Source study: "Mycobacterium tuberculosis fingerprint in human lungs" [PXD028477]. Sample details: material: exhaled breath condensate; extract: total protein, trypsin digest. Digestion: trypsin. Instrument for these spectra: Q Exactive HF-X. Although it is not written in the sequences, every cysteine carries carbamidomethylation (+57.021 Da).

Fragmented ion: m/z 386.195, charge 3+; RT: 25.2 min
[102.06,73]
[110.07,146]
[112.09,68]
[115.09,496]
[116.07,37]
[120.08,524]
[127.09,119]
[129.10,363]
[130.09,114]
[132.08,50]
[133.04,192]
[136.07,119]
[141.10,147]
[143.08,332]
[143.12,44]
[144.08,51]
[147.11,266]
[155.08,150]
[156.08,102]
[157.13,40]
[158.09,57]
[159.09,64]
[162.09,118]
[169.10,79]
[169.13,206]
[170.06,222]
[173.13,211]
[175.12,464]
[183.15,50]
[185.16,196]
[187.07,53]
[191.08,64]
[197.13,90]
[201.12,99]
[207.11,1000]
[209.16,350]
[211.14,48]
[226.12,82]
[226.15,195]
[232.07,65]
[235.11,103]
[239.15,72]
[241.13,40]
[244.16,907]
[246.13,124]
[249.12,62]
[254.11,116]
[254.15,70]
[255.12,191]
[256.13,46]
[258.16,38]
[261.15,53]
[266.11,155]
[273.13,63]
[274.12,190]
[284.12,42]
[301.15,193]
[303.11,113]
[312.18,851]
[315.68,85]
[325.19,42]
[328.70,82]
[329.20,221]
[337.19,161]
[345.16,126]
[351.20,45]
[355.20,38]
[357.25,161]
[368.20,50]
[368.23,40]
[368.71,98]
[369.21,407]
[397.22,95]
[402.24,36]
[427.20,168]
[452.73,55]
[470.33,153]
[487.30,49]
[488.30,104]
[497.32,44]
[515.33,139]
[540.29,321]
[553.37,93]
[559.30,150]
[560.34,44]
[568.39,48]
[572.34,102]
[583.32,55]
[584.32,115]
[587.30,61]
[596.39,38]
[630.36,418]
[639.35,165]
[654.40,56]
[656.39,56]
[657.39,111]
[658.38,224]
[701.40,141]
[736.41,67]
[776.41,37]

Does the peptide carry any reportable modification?
Negative.

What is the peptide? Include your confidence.
SFEGPVLDHR [99%]

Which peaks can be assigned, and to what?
{"y1": 175.12, "y2": 312.18, "y3": 427.20, "y4": 540.29, "y5": 639.35, "y6": 736.41, "y6++": 368.71, "y7++": 397.22, "b2": 235.11, "y1-NH3": 158.09, "y8-H2O++": 452.73, "a2": 207.11, "int. GPV": 254.15, "int. EGP-H2O": 266.11, "int. EGP": 284.12, "imm. E": 102.06, "imm. H": 110.07, "imm. R-NH3": 112.09, "imm. F": 120.08}